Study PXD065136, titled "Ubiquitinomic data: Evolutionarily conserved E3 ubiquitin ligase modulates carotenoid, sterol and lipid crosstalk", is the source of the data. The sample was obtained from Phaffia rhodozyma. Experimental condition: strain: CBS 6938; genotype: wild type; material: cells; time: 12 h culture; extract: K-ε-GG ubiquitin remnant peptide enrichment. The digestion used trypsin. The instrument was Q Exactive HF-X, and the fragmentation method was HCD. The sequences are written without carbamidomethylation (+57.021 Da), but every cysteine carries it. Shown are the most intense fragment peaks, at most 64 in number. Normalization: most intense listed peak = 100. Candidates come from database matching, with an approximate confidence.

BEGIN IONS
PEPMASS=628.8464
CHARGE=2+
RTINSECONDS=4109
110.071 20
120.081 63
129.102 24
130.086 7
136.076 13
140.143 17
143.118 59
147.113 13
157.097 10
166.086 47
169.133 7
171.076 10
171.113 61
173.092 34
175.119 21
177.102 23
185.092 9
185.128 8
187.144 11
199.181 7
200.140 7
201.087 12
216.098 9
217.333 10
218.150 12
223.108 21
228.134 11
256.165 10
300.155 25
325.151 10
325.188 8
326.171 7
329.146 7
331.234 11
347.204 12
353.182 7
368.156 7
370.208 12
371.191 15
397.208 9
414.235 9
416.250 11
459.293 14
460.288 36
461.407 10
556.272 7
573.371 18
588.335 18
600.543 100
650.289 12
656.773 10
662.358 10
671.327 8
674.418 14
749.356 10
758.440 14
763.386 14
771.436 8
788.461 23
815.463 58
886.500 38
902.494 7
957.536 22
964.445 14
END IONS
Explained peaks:
171.113 → b2
143.118 → a2
815.463 → y9
886.500 → y10
300.155 → b3
129.102 → y1-H2O
957.536 → y11
588.335 → y6
371.191 → b4
459.293 → y5
758.440 → y8
147.113 → y1
218.150 → y2
228.134 → GGI internal
331.234 → y3
256.165 → ALA internal
556.272 → b7
329.146 → EAAG internal
200.140 → y2-H2O
353.182 → b4-H2O
130.086 → y1-NH3
Top hit: GLEAAGGIEGALAK [99%]
Modifications: none | Theoretical neutral mass: 1255.6772 Da | Mass error: +0.8 ppm | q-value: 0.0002 | Protein: Uncharacterized protein (A0A0F7SK65) | Taxon: Phaffia rhodozyma | Precursor neutral mass: 1255.678 Da